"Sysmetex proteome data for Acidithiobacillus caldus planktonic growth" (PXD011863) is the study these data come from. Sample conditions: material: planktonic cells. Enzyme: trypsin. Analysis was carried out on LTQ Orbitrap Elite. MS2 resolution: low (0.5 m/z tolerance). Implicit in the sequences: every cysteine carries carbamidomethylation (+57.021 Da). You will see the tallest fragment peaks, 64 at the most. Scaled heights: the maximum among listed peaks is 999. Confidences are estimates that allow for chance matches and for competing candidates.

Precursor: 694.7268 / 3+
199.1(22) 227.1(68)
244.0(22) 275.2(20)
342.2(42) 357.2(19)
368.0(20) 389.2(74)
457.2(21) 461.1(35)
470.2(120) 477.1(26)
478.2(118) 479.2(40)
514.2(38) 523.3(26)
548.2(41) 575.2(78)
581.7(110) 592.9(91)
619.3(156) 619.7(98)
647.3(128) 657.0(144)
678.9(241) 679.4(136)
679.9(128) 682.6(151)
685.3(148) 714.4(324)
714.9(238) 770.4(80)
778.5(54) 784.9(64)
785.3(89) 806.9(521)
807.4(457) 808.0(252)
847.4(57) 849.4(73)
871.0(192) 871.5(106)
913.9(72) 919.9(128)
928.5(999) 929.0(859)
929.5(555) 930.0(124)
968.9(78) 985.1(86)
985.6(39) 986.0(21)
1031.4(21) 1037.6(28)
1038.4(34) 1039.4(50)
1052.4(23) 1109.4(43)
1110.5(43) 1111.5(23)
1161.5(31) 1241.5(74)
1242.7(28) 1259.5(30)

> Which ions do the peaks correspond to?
[(275.2, "y2"), (592.9, "y11(2+)"), (678.9, "y13(2+)"), (714.4, "y14(2+)"), (778.5, "y15(2+)"), (806.9, "y16(2+)"), (871.0, "y17(2+)"), (928.5, "y18(2+)"), (619.3, "y18(3+)"), (985.1, "y19(2+)"), (657.0, "y19(3+)"), (227.1, "b2"), (342.2, "b3"), (470.2, "b4"), (685.3, "y6-17"), (919.9, "y18-18(2+) or y18-17(2+)")]

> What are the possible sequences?
1) ILDQGQAGDNVGVLLRGTKK (0.99)

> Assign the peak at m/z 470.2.
The peak at m/z 470.2 is the ion b4, which here means the first 4 residues (ILDQ), charge 1+.

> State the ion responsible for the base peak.
m/z 928.5 corresponds to y18(2+), i.e. the last 18 residues (DQGQAGDNVGVLLRGTKK), charge 2+.